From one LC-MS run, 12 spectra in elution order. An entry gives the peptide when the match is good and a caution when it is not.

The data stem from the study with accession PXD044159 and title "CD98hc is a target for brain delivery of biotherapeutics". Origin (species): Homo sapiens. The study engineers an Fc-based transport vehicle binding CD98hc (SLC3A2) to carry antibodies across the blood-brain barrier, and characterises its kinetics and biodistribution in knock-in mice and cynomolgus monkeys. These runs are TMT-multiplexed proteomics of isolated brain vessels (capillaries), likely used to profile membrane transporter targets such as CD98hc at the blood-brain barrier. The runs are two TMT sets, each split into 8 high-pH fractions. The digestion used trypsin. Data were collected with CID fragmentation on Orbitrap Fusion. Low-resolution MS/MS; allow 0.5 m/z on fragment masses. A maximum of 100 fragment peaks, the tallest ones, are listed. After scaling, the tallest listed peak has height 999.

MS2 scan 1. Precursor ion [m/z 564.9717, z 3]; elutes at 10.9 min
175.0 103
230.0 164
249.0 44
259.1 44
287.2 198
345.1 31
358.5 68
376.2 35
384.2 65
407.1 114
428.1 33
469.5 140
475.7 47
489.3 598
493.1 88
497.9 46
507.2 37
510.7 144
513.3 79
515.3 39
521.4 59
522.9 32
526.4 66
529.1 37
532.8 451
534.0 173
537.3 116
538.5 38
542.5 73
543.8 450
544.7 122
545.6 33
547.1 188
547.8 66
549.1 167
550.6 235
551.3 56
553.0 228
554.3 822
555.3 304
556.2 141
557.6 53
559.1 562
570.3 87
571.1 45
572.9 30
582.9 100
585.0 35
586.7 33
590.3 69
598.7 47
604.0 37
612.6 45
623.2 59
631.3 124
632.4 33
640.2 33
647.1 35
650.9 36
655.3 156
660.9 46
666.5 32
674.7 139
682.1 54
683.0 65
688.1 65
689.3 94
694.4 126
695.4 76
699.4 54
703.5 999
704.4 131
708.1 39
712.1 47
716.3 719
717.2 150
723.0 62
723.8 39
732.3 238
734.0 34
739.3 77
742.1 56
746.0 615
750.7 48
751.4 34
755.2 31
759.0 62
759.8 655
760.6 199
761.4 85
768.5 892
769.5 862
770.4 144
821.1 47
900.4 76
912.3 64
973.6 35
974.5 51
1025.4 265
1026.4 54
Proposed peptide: (+229.16)-GPP(+15.99)GPP(+15.99)GRP(+15.99)GNSGIR
Chance of being right: 0.70
Peaks accounted for: {"y1+": 175.0, "a1+": 259.1, "b1+": 287.2, "y3+": 345.1, "b2+": 384.2, "b8++": 489.3, "b4+": 554.3, "b4+ M+1": 555.3, "parent-H2O+++": 559.1, "y11++": 570.3, "b11++": 631.3, "y13++": 655.3, "b12++": 674.7, "b13-H2O++": 694.4, "b13++": 703.5, "y7+": 716.3, "y7+ M+1": 717.2, "b14++": 759.8}

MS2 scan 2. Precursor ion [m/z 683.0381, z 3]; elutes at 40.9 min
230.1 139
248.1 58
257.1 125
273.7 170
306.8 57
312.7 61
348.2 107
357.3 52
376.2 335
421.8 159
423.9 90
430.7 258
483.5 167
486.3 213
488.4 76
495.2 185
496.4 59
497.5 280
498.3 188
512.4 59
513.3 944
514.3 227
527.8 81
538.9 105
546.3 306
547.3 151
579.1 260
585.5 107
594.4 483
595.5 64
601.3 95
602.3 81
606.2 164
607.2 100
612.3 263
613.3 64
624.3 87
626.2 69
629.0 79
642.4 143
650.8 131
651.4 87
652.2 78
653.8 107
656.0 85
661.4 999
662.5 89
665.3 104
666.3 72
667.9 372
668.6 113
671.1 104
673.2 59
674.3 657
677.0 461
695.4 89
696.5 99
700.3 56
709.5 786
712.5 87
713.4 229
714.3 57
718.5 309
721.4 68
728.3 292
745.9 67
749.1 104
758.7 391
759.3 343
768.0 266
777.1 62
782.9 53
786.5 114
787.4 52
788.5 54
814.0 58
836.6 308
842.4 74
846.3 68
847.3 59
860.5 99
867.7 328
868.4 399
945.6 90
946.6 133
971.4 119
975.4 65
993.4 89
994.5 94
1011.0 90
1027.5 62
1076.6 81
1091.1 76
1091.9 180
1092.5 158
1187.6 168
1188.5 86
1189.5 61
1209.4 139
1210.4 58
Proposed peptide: (+229.16)-KHEAFETDFTVHK(+229.16)
Chance of being right: 0.55
Other candidates: K(+229.16)HEAFETDFTVHK(+229.16) (0.40)
Organism: Homo sapiens
Peaks accounted for for the leading candidate: {"y2++": 257.1, "y3++": 306.8, "b3++": 312.7, "b4++": 348.2, "y4++": 357.3, "y1+": 376.2, "b5++": 421.8, "y5++": 430.7, "b6++": 486.3, "y6++": 488.4, "b2+": 495.2, "b2+ M+1": 496.4, "y2+": 513.3, "y2+ M+1": 514.3, "y7++": 538.9, "b8-H2O++": 585.5, "b8++ or y3-H2O+": 594.4, "b3-H2O+": 606.2, "y3+": 612.3, "y3+ M+1": 613.3, "b3+": 624.3, "b9++": 667.9, "b4+": 695.4, "y4-NH3+": 696.5, "b10-H2O++": 709.5, "y10++": 712.5, "y4+": 713.4, "y4+ M+1": 714.3, "b10++": 718.5, "b11++ or y11-H2O++": 768.0, "y11++": 777.1, "b12++": 836.6, "y5+": 860.5, "b6+": 971.4, "y6+": 975.4, "y7+": 1076.6, "b8+": 1187.6, "b8+ M+1": 1188.5}

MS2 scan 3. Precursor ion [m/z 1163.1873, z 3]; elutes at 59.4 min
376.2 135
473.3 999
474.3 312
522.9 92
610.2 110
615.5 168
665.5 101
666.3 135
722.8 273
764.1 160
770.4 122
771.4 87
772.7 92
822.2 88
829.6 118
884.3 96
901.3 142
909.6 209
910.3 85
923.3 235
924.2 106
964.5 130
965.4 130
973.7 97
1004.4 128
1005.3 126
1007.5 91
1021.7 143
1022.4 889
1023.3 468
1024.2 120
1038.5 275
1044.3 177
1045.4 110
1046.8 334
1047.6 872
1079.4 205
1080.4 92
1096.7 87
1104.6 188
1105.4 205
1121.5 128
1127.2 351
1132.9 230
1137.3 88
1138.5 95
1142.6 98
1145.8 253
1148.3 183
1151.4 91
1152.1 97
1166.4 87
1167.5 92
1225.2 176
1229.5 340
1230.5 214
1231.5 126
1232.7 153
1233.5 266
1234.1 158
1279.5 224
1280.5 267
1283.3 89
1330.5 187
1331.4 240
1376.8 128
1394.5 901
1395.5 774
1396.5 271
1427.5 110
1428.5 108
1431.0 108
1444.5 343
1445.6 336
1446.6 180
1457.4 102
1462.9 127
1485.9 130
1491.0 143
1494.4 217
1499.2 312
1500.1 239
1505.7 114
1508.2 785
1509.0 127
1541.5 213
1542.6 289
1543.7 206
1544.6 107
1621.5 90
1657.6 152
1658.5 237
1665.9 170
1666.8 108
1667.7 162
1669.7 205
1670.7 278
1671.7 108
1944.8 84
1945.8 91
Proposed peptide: (+229.16)-AC(+57.02)NC(+57.02)STVGSLDFQC(+57.02)NVN(+0.98)TGQC(+57.02)NC(+57.02)HPK(+229.16)
Chance of being right: 0.25
Other candidates: (+229.16)-AC(+57.02)NC(+57.02)STVGSLDFQC(+57.02)NVNTGQ(+0.98)C(+57.02)NC(+57.02)HPK(+229.16) (0.25); (+229.16)-AC(+57.02)NC(+57.02)STVGSLDFQC(+57.02)N(+0.98)VNTGQC(+57.02)NC(+57.02)HPK(+229.16) (0.20); (+229.16)-AC(+57.02)NC(+57.02)STVGSLDFQ(+0.98)C(+57.02)NVNTGQC(+57.02)NC(+57.02)HPK(+229.16) (0.15)
Organism: Homo sapiens
Peaks accounted for for the leading candidate: {"y1+": 376.2, "y2+": 473.3, "y2+ M+1": 474.3, "y6++": 522.9, "y3+": 610.2, "y4+": 770.4, "b5+": 822.2, "y5+": 884.3, "y13++": 910.3, "b6+": 923.3, "b6+ M+1": 924.2, "b7-H2O+": 1004.4, "b7+": 1022.4, "b7+ M+1": 1023.3, "y6+": 1044.3, "y6+ M+1": 1045.4, "y15++": 1047.6, "b8+": 1079.4, "b8+ M+1": 1080.4, "y16++": 1105.4, "a9+": 1138.5, "b9+": 1166.4, "y8+": 1229.5, "y8+ M+1": 1230.5, "y19++": 1233.5, "b10+": 1279.5, "y20++": 1283.3, "y9+": 1330.5, "b11+": 1394.5, "b11+ M+1": 1395.5, "y10-H2O+": 1427.5, "y23++": 1457.4, "b24-H2O++": 1499.2, "b24++": 1508.2, "b12+": 1541.5, "y11+": 1544.6, "b13+": 1669.7}

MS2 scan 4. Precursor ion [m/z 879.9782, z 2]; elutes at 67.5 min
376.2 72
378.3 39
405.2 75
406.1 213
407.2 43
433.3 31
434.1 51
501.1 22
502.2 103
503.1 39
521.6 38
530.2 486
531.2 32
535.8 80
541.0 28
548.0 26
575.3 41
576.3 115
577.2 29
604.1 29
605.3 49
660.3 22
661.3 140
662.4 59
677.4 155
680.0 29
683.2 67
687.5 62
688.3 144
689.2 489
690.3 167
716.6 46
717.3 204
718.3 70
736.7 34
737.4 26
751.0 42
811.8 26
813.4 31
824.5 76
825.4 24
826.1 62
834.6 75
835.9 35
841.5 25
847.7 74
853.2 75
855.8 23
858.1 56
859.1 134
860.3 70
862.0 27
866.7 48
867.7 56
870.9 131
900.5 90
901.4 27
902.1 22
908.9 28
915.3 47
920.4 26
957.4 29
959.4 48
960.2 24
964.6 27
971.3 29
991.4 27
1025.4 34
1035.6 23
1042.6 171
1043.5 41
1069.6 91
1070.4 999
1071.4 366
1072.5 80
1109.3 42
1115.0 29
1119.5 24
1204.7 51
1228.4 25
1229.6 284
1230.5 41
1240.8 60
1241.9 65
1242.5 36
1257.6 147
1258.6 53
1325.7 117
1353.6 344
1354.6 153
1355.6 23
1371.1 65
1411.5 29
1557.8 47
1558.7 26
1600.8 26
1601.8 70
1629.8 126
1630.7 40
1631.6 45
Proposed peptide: (+229.16)-GM(+15.99)P(+15.99)GLP(+15.99)GP(+15.99)AGTPGK(+229.16)
Chance of being right: 0.45
Peaks accounted for: {"y1+": 376.2, "a2+": 406.1, "y2+": 433.3, "b2+": 434.1, "y3+": 530.2, "y3+ M+1": 531.2, "a4+": 576.3, "b4+": 604.1, "y5+": 688.3, "a5+": 689.2, "b5+": 717.3, "b5+ M+1": 718.3, "parent-H2O++": 870.9, "y9+": 1042.6, "b11+": 1229.6, "b11+ M+1": 1230.5, "y12+": 1325.7}

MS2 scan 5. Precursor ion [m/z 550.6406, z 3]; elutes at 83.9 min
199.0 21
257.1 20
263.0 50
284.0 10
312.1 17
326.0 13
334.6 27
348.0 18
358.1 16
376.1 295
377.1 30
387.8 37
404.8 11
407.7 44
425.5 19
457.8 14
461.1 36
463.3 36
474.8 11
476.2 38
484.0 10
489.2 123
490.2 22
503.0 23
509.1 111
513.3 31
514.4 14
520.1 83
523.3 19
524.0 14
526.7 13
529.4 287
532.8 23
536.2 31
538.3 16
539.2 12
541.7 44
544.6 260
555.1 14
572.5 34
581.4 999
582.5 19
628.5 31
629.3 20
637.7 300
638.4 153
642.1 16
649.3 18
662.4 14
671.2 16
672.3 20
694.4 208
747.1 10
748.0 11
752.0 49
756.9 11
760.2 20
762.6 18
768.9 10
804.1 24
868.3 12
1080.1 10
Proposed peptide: M(+15.99)DLLPLHMGLHK(+229.16)
Chance of being right: 0.99
Bonds covered: 8 of 11
Organism: Homo sapiens
Peaks accounted for: {"y2++": 257.1, "b2+": 263.0, "b3+": 376.1, "b3+ M+1": 377.1, "y5++": 407.7, "y10+++": 463.3, "y6++": 476.2, "b4+": 489.2, "b4+ M+1": 490.2, "y2+": 513.3, "y2+ M+1": 514.4, "y7++": 532.8, "parent-H2O+++": 544.6, "y8++": 581.4, "b11++ or y9++": 637.7, "y10++": 694.4, "y11++": 752.0}

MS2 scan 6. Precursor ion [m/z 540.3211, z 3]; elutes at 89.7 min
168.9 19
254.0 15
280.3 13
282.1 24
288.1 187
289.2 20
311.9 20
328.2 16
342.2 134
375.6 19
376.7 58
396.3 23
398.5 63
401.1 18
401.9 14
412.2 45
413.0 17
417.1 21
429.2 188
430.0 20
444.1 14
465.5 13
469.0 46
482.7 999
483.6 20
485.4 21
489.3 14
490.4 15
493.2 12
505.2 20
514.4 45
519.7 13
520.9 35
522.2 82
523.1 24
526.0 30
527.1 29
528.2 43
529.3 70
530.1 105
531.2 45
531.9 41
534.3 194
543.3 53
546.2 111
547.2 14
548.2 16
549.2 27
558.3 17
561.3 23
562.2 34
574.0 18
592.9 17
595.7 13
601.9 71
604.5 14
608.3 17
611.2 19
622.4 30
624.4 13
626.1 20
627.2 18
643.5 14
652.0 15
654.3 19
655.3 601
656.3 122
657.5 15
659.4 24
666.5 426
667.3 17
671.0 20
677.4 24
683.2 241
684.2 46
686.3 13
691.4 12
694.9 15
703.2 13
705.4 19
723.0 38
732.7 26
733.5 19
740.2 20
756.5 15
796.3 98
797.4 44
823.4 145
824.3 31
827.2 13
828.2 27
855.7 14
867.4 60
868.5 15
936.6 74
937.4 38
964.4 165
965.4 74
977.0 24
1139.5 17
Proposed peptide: (+229.16)-AGALLPAIHEQ(+0.98)LR
Chance of being right: 0.99
Bonds covered: 9 of 12
Organism: Homo sapiens
Peaks accounted for: {"y2+": 288.1, "y5++": 342.2, "b6++": 376.7, "y3+": 417.1, "b3+": 429.2, "y8++": 482.7, "parent-H2O+++": 534.3, "y4+": 546.2, "y4+ M+1": 547.2, "b10++": 601.9, "b5+": 655.3, "b5+ M+1": 656.3, "b11++": 666.5, "y5+": 683.2, "y5+ M+1": 684.2, "b12++": 723.0, "y6+": 796.3, "y6+ M+1": 797.4, "b7+": 823.4, "b7+ M+1": 824.3, "y7+": 867.4, "y7+ M+1": 868.5, "b8+": 936.6, "b8+ M+1": 937.4, "y8+": 964.4, "y8+ M+1": 965.4}

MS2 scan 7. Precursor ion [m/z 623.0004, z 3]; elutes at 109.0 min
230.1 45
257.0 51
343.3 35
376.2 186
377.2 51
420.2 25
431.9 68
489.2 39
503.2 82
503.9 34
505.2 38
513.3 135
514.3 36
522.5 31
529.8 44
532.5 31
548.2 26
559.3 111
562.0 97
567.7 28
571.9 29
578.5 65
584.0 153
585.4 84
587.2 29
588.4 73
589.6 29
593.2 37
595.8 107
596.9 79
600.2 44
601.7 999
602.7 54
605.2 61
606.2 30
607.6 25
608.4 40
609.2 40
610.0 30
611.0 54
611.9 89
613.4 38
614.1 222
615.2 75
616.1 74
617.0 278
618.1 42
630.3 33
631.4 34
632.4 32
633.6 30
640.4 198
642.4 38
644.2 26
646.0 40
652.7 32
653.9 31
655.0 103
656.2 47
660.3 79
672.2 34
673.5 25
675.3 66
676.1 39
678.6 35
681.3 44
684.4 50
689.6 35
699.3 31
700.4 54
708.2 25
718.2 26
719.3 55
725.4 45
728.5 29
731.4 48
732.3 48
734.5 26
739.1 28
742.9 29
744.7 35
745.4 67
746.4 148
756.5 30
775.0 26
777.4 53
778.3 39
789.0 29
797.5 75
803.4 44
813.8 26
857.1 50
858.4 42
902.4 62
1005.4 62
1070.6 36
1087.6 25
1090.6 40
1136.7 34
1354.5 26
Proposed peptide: (+229.16)-TLN(+0.98)ADLM(+15.99)MFAHK(+229.16)
Chance of being right: 0.95
Bonds covered: 7 of 11
Organism: Homo sapiens
Peaks accounted for: {"y1+": 376.2, "y1+ M+1": 377.2, "b7++": 503.2, "y2+": 513.3, "y2+ M+1": 514.3, "b3+": 559.3, "y7++": 562.0, "parent-H2O+++": 617.0, "b4+": 630.3, "y9++": 655.0, "y4+": 731.4, "b5+": 745.4, "b11++": 746.4}

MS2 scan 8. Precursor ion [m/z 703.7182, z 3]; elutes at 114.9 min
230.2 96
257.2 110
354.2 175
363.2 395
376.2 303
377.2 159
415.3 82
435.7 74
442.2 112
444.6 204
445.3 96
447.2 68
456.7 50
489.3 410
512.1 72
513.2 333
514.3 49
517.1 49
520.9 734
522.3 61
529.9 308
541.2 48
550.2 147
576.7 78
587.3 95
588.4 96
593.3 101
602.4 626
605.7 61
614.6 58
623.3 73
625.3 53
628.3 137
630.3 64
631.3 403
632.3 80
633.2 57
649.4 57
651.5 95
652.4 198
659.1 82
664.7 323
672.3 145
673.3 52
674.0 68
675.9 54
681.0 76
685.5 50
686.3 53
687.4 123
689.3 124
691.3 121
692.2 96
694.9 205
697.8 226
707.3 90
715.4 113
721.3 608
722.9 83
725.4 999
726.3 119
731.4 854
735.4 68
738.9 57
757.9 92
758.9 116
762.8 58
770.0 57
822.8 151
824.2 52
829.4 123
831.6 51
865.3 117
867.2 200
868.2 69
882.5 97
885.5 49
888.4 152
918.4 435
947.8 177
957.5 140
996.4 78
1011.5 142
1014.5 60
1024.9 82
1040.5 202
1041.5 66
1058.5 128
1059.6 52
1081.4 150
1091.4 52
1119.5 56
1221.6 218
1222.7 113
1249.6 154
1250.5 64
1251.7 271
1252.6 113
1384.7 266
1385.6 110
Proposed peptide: (+229.16)-FPLIEQTYYPN(+0.98)HK(+229.16)
Chance of being right: 0.99
Bonds covered: 9 of 12
Organism: Homo sapiens
Peaks accounted for: {"y2++": 257.2, "y4++": 363.2, "y1+": 376.2, "y2+": 513.2, "y2+ M+1": 514.3, "b7-H2O++": 520.9, "b7++": 529.9, "y7++": 576.7, "b3+": 587.3, "b8-H2O++": 602.4, "y3+": 628.3, "parent-H2O+++": 697.8, "y4-H2O+": 707.3, "y4+": 725.4, "y4+ M+1": 726.3, "b5+": 829.4, "y12++ or b12++": 867.2, "y5+": 888.4, "b6+": 957.5, "b7+": 1058.5, "b7+ M+1": 1059.6, "b8+": 1221.6, "b8+ M+1": 1222.7, "b9+": 1384.7, "b9+ M+1": 1385.6}

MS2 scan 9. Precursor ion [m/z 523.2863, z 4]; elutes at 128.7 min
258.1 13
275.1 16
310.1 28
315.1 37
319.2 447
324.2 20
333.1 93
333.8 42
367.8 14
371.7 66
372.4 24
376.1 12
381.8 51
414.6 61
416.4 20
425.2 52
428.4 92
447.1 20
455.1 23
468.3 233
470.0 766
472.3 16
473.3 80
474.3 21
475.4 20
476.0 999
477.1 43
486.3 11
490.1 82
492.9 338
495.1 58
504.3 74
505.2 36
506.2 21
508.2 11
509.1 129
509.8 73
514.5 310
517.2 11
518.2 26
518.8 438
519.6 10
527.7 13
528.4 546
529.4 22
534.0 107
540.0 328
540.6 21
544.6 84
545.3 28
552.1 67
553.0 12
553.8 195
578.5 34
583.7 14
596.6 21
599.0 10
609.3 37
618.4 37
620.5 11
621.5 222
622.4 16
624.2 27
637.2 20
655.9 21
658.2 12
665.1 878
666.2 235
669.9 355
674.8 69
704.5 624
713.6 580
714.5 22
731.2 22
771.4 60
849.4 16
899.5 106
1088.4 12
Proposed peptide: DSHDPLPSWAELLRPK(+229.16)
Chance of being right: 0.99
Bonds covered: 10 of 15
Organism: Homo sapiens
Peaks accounted for: {"b6++": 333.1, "b8++": 425.2, "y5++": 428.4, "b4+": 455.1, "y2+": 473.3, "y2+ M+1": 474.3, "y10+++": 476.0, "y6++": 492.9, "b9-H2O++": 509.1, "b9++": 518.2, "y7++": 528.4, "b5-H2O+ or b14-H2O+++": 534.0, "b14+++": 540.0, "b10-H2O++": 544.6, "b5+": 552.1, "b5+ M+1": 553.0, "b10++": 553.8, "b11++": 618.4, "y8++": 621.5, "y9++": 665.1, "b12++": 674.8, "y10++": 713.6, "b8+": 849.4}

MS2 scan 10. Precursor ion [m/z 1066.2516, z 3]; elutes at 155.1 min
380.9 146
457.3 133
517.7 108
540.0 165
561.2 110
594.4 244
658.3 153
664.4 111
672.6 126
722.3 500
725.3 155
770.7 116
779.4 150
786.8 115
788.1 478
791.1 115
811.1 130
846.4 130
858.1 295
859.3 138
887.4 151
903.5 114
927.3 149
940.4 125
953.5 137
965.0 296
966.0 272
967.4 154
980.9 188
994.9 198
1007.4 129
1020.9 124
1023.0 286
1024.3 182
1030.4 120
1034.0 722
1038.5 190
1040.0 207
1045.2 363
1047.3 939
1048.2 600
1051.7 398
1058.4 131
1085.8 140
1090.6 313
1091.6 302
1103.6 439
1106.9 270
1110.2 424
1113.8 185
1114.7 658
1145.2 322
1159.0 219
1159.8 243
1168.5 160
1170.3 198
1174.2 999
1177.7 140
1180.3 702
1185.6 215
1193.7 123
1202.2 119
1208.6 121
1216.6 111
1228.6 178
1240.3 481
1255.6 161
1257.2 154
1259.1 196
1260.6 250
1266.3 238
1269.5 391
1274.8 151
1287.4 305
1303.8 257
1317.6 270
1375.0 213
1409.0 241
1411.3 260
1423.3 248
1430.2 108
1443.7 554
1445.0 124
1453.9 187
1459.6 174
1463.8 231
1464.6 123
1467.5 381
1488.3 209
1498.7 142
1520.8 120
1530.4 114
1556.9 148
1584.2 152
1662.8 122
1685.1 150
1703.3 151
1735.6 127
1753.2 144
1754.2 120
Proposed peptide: unidentified

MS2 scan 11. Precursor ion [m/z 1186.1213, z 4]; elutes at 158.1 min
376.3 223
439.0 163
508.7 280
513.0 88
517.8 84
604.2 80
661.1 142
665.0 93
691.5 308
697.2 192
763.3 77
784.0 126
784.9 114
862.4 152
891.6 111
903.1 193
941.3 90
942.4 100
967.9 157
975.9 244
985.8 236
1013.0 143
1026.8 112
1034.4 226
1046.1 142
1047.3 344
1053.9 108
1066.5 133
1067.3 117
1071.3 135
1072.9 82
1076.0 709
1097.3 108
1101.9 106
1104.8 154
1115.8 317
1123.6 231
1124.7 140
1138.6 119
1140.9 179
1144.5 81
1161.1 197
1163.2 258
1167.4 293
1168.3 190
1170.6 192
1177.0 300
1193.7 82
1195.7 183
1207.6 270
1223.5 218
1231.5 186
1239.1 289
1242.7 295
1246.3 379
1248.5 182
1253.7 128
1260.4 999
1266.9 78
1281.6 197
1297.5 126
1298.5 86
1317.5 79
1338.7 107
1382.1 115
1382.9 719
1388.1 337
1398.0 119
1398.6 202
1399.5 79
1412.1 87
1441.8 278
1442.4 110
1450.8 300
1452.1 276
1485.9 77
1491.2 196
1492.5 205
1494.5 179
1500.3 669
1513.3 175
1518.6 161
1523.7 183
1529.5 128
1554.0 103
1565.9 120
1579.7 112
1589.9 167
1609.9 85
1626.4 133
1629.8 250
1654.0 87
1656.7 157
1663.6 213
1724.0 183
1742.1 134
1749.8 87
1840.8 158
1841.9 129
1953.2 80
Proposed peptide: (+229.16)-DLFSQTLYTVSVSAVHDEGESPPVTAQETTRPVPAPTN(+0.98)LK(+229.16)
Chance of being right: 0.35
Other candidates: (+229.16)-DLFSQTLYTVSVSAVHDEGESPPVTAQETTRPVPAPTNLK(+229.16) at M+1 (0.10); (+229.16)-DLFSQTLYTVSVSAVHDEGESPPVTAQ(+0.98)ETTRPVPAPTNLK(+229.16) (0.05); (+229.16)-DLFSQ(+0.98)TLYTVSVSAVHDEGESPPVTAQETTRPVPAPTNLK(+229.16) (0.05)
Peaks accounted for for the leading candidate: {"y1+": 376.3, "y3+": 604.2, "y12++": 763.3, "y14++": 891.6, "b17++": 1047.3, "y28+++": 1053.9, "y18++": 1076.0, "y30+++": 1115.8, "b20-H2O++": 1195.7, "b21++": 1248.5, "y22++": 1260.4, "b9-NH3+": 1281.6, "y24++": 1382.9, "y26++": 1500.3, "b12-H2O+": 1565.9, "y28++": 1579.7, "y29++": 1629.8, "y13+": 1654.0, "b14-H2O+": 1724.0, "b14+": 1742.1}

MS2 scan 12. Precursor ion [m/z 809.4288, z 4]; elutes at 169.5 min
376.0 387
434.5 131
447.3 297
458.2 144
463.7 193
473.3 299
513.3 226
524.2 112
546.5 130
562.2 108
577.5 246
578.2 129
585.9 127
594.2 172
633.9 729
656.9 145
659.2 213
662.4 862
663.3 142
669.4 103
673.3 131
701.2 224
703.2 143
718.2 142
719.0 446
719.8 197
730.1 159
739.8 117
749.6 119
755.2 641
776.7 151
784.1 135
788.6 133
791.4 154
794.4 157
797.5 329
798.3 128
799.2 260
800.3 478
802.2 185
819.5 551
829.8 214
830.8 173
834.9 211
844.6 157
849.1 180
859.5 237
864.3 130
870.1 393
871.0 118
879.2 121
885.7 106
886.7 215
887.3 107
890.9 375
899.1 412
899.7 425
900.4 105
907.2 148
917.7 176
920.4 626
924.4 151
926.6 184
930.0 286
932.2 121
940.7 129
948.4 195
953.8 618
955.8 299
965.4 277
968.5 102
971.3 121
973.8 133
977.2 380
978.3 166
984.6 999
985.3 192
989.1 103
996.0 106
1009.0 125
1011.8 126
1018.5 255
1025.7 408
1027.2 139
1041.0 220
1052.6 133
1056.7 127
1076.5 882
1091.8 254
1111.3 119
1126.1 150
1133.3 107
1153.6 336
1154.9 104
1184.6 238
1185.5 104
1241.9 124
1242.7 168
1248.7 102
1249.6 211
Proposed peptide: (+229.16)-QPFPNIVQLGLC(+57.02)EPETSEVYQQAK(+229.16) at M+1
Chance of being right: 0.99
Bonds covered: 13 of 23
Organism: Homo sapiens
Peaks accounted for: {"y1+": 376.0, "y2+": 447.3, "y4+": 703.2, "b12++": 799.2, "y12++": 819.5, "y13++": 899.7, "b6+": 926.6, "y14++": 955.8, "y6+": 965.4, "y15++": 984.6, "b7+": 1025.7, "b16++": 1027.2, "y16++": 1041.0, "b8+": 1153.6, "y18++": 1154.9, "b19++": 1184.6, "b9-H2O+": 1248.7, "b9-NH3+": 1249.6}